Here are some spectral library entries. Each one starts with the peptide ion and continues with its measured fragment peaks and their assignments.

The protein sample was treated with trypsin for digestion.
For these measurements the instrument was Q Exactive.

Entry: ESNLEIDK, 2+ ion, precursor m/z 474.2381
70.029 4
70.066 19
72.082 12
74.061 3
80.592 3
84.045 30 imm E-H2O
84.081 38 imm K-NH3
86.097 100 imm L/I
87.056 29 imm N
88.040 8 imm D
101.072 4
102.055 32 a1
110.072 10
115.050 3
120.081 11
126.055 19
129.102 56 y1-H2O
130.086 32 y1-NH3
136.076 8
141.102 3
143.118 3
144.065 2
147.113 57 y1
154.050 3
169.098 2
171.076 26
171.113 2
173.129 6
175.119 24
181.061 9
183.113 10
184.072 3 int(SN-H2O)
187.145 2
189.087 16 a2
191.118 2
197.129 6
199.072 30 b2-H2O
200.139 8 int(NL-CO)
201.124 6 int(ID-CO)
202.082 5 int(SN)
209.092 4
211.108 3
215.139 17 int(LE-CO)
217.082 4 b2
225.124 5 int(LE-H2O)
228.134 16 int(NL)
229.119 3 int(ID)
240.135 6
242.151 2
243.134 12 int(LE)
245.113 8 y2-NH3
246.124 3
250.083 3
252.134 2
258.145 2
262.140 96 y2
269.124 2
270.145 4
274.120 2
275.171 2
283.104 5
288.203 4
295.104 43
312.156 2
313.114 64 b3-H2O
314.170 2
315.177 3
331.125 3 b3
340.151 7
349.175 6
357.177 7 int(NLE)
363.166 6
375.224 57 y3
381.177 28
398.203 14
409.172 3
426.197 13 b4-H2O
427.183 3 b4-NH3
429.246 7
439.250 2
444.208 2 b4
451.229 17
457.239 3
485.298 3
486.256 51 y4-H2O
487.250 15
492.209 3
504.266 65 y4
510.220 4
514.252 2
538.214 5
617.351 32 y5
627.336 4
629.326 3
673.318 2
696.359 3
714.365 10 y6-NH3
731.391 16 y6
801.396 2 y7-NH3
818.427 9 y7
Probability correct: 0.99